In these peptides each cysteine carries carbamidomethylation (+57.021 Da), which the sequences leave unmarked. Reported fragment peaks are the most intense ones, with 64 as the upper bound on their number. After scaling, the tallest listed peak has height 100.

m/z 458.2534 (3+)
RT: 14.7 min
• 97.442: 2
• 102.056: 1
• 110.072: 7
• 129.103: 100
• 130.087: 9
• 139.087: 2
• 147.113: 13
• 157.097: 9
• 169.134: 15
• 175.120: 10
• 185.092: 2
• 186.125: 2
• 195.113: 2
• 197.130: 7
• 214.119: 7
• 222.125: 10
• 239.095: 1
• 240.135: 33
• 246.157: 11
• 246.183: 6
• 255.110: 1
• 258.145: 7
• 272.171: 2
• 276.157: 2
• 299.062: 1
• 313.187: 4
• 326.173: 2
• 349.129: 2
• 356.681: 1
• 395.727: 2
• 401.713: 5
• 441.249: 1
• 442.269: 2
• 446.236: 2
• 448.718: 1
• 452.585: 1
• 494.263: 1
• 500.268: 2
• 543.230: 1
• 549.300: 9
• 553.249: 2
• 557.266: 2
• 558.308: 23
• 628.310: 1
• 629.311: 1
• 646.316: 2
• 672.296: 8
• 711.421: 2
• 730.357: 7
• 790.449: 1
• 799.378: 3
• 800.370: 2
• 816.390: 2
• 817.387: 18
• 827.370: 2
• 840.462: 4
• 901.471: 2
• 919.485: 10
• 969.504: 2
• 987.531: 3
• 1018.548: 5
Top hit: EKPVETRKEEK
Confidence: 0.99
Chemical formula: C58H101N17O21 | Intensity explained: 56% | Bond coverage: 7 of 10 | Protein: Tropomodulin-2 (Tmod2, Q9JKK7) | Neutral mass: 1371.738 Da | Order taken from the database: E1-K2, T6-R7, K8-E9
Peaks accounted for: 129.103 [y(1)-H2O], 240.135 [b(2)-H2O], 558.308 [y(9)^2], 147.113 [y(1)], 919.485 [y(7)], 549.300 [b(9)^2], 130.087 [y(1)-NH3], 258.145 [b(2)], 1018.548 [y(8)], 840.462 [b(7)], 276.157 [y(2)], 395.727 [y(6)^2], 901.471 [y(7)-H2O], 711.421 [int PVETRK], 326.173 [int PVE], 452.585 [prec-NH3^3], 790.449 [y(6)], 102.056 [a(1)]

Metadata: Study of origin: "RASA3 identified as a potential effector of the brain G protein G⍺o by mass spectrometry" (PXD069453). Origin (species): Mus musculus. Recorded for this sample: material: whole brain lysate immunoprecipitate; treatment: control IgG IP; extract: gel plug in-gel tryptic digest. The enzyme used for digestion was trypsin. Spectra from Q Exactive Plus.